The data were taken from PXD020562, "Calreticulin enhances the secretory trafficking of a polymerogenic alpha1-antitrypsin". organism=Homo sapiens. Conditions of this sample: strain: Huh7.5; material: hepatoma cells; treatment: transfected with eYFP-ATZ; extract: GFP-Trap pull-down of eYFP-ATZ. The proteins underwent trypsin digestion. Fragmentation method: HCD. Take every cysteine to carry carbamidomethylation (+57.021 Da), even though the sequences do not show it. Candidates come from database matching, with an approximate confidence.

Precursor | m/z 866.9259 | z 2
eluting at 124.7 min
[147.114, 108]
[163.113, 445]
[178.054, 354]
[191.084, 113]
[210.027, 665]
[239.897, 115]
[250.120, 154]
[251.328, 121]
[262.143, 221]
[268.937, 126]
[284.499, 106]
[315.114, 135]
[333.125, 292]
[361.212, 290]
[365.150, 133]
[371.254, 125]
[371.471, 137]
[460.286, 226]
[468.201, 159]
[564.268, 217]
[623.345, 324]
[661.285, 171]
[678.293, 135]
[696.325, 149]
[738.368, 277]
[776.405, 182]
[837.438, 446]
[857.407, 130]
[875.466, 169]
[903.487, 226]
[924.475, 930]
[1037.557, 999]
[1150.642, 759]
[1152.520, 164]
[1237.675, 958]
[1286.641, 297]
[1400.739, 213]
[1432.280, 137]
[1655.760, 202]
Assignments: 147.114 = y1 | 262.143 = y2 | 361.212 = y3 | 460.286 = y4 | 623.345 = y5 | 738.368 = y6 | 837.438 = y7 | 924.475 = y8 | 1037.557 = y9 | 1150.642 = y10 | 1237.675 = y11 | 1400.739 = y12 | 333.125 = b3 | 315.114 = b3-H2O | 678.293 = b6-H2O | 191.084 = a2 | 365.150 = internal SNY
Call: MSNYSLLSVDYVVDK
Conf.: 99%
Share of listed intensity explained: 59%; Backbone bonds with an ion: 12 of 14; From protein: Sulfotransferase 2A1 (SULT2A1, Q06520); Position in protein: 228-242; Organism: Homo sapiens; Measured neutral mass: 1731.837 Da